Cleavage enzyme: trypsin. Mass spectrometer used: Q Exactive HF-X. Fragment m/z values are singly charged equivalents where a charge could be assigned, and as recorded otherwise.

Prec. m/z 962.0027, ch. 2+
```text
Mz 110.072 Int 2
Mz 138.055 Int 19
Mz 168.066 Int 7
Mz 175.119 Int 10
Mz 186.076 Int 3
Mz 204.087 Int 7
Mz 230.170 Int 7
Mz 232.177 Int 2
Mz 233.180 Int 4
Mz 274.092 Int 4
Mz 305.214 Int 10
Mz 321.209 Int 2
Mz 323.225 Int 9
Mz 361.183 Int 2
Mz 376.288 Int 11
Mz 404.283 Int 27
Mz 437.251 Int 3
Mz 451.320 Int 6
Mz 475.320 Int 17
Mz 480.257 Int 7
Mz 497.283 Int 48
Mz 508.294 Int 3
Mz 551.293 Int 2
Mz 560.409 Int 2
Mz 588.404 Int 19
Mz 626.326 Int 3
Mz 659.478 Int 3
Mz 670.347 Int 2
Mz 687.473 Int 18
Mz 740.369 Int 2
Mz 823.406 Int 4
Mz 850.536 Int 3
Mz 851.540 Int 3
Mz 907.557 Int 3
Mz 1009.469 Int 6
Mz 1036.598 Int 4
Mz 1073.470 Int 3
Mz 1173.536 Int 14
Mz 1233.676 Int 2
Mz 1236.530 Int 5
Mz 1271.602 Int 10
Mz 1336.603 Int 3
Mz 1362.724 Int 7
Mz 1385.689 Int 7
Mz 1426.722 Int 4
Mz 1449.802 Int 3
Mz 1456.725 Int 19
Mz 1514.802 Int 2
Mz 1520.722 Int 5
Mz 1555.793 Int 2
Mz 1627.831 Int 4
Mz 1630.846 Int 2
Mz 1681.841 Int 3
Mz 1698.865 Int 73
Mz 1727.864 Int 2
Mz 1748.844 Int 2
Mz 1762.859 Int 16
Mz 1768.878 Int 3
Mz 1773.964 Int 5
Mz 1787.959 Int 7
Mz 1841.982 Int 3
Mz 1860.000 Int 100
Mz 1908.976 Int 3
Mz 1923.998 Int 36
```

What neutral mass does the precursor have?
The expression (m/z − 1.00728) × 2 evaluates to 1921.991 Da.

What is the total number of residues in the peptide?
Residue count: 15.

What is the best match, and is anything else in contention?
- [+304.2071]-VALVYGQ[+0.9840]M[+15.9949]NEPPGAR, 99%

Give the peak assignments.
y_1: 175.119
y_5: 497.283
y_6: 626.326
y_7: 740.369
y_10: 1073.470
y_11: 1236.530
b_1: 404.283
b_2: 475.320
b_3: 588.404
b_4: 687.473
b_5: 850.536
b_6: 907.557
b_7: 1036.598
b_10: 1426.722
y_5-NH3: 480.257
y_8-CH4SO: 823.406
y_10-CH4SO: 1009.469
y_12-CH4SO: 1271.602
b_9-CH4SO: 1233.676
b_10-CH4SO: 1362.724
a_1: 376.288
a_3: 560.409
a_4: 659.478
tag ion: 305.214
b_5 isotope: 851.540